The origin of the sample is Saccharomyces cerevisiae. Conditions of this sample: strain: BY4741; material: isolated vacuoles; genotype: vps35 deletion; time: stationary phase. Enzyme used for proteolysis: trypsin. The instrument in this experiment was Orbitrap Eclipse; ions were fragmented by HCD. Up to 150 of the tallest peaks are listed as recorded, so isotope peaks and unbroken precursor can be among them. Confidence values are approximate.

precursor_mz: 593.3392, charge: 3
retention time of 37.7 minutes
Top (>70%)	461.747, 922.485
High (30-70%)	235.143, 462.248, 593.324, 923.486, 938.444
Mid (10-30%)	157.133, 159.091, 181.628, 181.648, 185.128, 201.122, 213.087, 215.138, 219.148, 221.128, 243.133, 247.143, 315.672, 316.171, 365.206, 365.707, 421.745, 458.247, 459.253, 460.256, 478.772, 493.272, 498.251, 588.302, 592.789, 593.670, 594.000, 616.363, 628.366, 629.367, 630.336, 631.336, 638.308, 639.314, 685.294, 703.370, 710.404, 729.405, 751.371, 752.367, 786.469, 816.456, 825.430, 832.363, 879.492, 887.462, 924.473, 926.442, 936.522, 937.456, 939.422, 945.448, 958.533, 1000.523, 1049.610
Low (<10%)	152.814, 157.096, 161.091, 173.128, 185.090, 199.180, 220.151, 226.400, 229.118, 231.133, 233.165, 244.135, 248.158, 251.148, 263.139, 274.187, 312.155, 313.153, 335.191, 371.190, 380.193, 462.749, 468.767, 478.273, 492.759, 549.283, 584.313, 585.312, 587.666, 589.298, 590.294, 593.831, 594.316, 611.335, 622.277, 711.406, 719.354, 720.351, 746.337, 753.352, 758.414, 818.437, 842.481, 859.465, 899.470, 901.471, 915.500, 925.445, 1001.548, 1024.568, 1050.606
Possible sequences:
1) HLIEHVLGPNGLLHTK (confidence 99%)
Mods: none
Chemical formula: C81H132N24O21
Theoretical neutral mass: 1776.9999 Da
Error: -2.3 ppm
Share of listed intensity explained: 17%
Backbone bonds with an ion: 9 of 15
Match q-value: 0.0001
Taxon: Saccharomyces cerevisiae
Order taken from the database: H1-L2, I3-E4, P9-G11, L12-H14
Marked peaks: y2-NH3 231.133, b4(2+) 247.143, y2 248.158, b2 251.148, b5(2+) 315.672, b5(2+)+i 316.171, b6(2+) 365.206, b6(2+)+i 365.707, b7(2+) 421.745, y9(2+) 468.767, b4 493.272, b11(2+) 584.313, precursor-NH3(3+) 587.666, b5 630.336, b5+i 631.336, b6 729.405, b15(2+) 816.456, b7 842.481, y8 879.492, y9 936.522, y10 1049.610, y10+i 1050.606